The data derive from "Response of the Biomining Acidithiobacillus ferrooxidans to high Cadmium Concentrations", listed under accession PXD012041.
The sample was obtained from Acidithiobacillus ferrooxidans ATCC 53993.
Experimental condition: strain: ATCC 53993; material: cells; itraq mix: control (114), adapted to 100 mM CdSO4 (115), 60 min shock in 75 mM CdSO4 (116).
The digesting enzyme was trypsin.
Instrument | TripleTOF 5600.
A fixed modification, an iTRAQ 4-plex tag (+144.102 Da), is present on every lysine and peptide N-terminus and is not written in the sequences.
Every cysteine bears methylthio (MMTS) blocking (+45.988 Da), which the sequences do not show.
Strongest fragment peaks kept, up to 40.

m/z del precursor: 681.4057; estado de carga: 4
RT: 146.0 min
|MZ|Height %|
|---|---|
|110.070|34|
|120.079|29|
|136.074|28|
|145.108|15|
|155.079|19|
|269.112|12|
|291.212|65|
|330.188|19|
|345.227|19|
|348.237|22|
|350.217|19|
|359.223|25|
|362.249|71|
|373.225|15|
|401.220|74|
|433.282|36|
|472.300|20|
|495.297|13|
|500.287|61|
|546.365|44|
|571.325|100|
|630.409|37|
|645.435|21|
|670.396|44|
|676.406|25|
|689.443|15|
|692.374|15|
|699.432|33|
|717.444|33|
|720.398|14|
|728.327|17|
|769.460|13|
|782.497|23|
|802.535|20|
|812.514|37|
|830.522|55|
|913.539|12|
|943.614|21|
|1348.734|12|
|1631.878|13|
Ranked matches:
1) KVNSLIFPGLQGGPLMHVIAAK - 99%
Formula: C118[13C]9H212N31[15N]3O29S | Calculated monoisotopic mass: 2721.6093 Da | Precursor mass error: -5.7 ppm | Share of listed intensity explained: 60% | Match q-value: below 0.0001 | Protein: Serine hydroxymethyltransferase (glyA, B5ELV3) | Residues: 249-270 | Precursor neutral mass: 2721.594 Da
Peak identities: [(362.25, "y2"), (291.21, "y1"), (830.52, "b5"), (546.37, "y4"), (812.51, "b5-H2O"), (630.41, "b3"), (433.28, "y3"), (110.07, "H immonium"), (699.43, "b4-H2O"), (717.44, "b4"), (120.08, "F immonium"), (359.22, "b4++"), (782.50, "y6"), (645.44, "y5"), (943.61, "b6"), (802.54, "a5"), (472.30, "b6++"), (350.22, "b4-H2O++"), (345.23, "y2-NH3"), (155.08, "internal PG"), (145.11, "intact tag"), (689.44, "a4"), (913.54, "y7"), (1348.73, "y12-NH3")]